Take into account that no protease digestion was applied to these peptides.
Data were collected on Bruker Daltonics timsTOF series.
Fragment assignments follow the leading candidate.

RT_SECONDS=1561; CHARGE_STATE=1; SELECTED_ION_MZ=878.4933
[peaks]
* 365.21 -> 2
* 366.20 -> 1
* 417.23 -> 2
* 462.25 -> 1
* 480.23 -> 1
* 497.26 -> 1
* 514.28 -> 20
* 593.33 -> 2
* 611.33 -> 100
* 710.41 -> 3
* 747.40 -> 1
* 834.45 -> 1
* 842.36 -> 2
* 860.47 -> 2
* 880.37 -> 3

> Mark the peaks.
y6 = 611.33 | y5 = 514.28 | y7 = 710.41 | b4 = 365.21 | p-H2O = 860.47 | y4 = 417.23 | y6-H2O = 593.33 | b8 = 747.40 | int. PPPTS = 480.23

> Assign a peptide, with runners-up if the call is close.
1. APVPPPTSL - 99%

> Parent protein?
Alpha-mannosidase 2C1 (MAN2C1, Q9NTJ4), residues 660 to 668.

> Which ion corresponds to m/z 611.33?
The signal at m/z 611.33 is annotated y6: the last 6 residues (PPPTSL), charge 1+.

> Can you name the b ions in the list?
b4 and b8.